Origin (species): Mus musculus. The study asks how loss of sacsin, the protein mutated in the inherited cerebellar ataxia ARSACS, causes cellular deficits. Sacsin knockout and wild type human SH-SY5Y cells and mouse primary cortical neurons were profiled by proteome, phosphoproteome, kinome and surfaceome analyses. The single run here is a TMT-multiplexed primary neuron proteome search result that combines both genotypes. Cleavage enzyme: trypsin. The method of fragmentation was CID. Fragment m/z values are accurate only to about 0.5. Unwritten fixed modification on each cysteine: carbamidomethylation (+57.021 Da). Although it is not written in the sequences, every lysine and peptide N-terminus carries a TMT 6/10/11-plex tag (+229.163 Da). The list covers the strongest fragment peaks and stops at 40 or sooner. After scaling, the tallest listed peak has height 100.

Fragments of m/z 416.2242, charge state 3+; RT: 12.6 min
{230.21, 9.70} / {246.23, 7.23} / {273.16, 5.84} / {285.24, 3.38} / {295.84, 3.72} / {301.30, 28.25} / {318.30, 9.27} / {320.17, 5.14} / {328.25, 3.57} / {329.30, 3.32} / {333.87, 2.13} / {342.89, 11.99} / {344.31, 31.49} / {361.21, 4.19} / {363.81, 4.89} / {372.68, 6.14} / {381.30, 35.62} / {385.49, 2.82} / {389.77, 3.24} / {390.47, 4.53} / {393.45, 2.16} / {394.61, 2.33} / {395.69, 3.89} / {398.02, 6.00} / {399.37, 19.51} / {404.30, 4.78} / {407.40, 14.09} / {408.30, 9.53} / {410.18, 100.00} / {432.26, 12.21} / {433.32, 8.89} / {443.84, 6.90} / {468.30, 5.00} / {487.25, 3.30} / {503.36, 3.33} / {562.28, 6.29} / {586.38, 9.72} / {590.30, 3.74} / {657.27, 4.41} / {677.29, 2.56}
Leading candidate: AAPTSSPGSSR
Est. probability: 95%
Competing matches: none
Share of listed intensity explained: 42%; Backbone bonds with an ion: 5 of 10; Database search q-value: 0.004; Measured neutral mass: 1245.651 Da; Residues whose order the peaks leave open: A2-P3, P7-R11
Identified fragments: 410.18 = p-H2O+++ | 344.31 = a2 | 301.30 = b1 | 590.30 = y6 | 295.84 = y6++ | 503.36 = y5 | 389.77 = y8++ | 677.29 = y7